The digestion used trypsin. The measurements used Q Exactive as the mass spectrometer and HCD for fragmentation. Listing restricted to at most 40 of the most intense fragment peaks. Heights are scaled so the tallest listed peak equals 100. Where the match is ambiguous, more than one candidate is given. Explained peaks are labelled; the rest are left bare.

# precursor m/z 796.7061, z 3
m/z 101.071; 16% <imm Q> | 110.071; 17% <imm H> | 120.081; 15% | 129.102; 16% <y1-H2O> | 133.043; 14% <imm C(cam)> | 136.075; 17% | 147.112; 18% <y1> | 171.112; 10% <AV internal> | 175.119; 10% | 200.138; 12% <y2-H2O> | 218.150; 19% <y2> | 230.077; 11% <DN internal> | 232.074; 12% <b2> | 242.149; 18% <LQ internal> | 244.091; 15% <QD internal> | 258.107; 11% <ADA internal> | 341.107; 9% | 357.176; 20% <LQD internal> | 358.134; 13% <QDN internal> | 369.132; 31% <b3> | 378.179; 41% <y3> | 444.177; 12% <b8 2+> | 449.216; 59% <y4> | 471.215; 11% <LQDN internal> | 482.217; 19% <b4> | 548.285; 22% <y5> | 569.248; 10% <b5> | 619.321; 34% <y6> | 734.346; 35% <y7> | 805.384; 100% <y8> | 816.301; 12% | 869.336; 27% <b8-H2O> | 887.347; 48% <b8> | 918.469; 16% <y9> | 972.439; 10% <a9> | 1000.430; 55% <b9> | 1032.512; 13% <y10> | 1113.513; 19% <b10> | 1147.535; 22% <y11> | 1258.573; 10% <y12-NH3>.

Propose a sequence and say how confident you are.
{"AC[Carbamidomethyl]HLSC[Carbamidomethyl]SALLQDNIADAVAC[Carbamidomethyl]AK": "99%"}

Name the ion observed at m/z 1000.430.
For m/z 1000.430, the assignment is b9: the first 9 residues (ACHLSCSAL), charge 1+.